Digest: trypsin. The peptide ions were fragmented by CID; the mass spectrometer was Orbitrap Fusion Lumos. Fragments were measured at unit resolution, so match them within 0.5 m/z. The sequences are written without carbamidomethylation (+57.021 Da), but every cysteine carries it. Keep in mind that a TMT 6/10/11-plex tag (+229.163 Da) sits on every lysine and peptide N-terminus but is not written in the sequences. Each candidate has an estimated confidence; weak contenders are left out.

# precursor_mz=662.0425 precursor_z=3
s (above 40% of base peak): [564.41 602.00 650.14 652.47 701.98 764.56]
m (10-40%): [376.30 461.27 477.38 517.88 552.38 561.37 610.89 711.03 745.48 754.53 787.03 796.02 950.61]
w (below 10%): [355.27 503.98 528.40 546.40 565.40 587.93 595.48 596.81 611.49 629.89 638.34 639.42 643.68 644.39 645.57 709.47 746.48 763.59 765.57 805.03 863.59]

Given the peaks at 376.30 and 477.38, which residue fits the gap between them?
Here the gap is 101.08, a match for threonine (T) with its residue mass of 101.05.

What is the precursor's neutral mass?
Evaluating 3 × (m/z − 1.00728) gives 1983.106 Da.

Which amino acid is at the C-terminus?
That is lysine (K).

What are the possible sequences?
- VEHNPDLSVTVSTK 0.99

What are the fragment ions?
b4²⁺ 355.27 | y1 376.30 | b6²⁺ 461.27 | y2 477.38 | b7²⁺ 517.88 | y3-H2O 546.40 | b8²⁺ 561.37 | y3 564.41 | y3 iso1 565.40 | b3 595.48 | b9-H2O²⁺ 602.00 | b9²⁺ 610.89 | y10²⁺ 638.34 | b10-H2O²⁺ 652.47 | b11-H2O²⁺ 701.98 | b4 709.47 | b11²⁺ 711.03 | b12-H2O²⁺ 745.48 | b12²⁺ 754.53 | y5 764.56 | y5 iso1 765.57 | b13-H2O²⁺ 796.02 | b13²⁺ 805.03 | y6 863.59 | y7 950.61

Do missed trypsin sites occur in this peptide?
None.

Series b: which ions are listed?
b3, b4, b6, b7, b8, b9, b11, b12 and b13.